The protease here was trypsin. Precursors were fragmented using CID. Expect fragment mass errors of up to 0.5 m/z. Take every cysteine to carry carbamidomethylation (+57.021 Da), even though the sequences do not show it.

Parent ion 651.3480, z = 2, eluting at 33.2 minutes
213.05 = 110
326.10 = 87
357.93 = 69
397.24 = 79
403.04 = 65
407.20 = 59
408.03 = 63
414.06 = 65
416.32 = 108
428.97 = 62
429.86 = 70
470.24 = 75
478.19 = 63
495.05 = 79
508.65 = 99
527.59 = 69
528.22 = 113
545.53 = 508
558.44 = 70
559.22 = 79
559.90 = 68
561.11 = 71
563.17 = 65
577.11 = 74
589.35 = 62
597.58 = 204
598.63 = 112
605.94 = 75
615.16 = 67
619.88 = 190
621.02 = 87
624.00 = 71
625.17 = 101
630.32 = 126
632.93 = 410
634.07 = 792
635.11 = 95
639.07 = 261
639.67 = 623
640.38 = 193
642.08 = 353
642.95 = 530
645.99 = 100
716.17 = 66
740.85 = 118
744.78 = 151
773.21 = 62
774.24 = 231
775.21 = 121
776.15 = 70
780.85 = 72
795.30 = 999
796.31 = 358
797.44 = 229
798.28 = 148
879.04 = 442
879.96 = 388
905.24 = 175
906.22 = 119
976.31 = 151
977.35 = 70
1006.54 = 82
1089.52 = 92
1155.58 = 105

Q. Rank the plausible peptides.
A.
* VLLAMQDQQQK - 99%

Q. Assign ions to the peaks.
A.
mz,ion
213.05,b2
326.10,b3
397.24,b4
403.04,y3
528.22,b5
545.53,y9 2+
642.08,p-H2O 2+
645.99,y5
774.24,y6
775.21,y6 iso1
905.24,y7
906.22,y7 iso1
976.31,y8
977.35,y8 iso1
1089.52,y9
1155.58,b10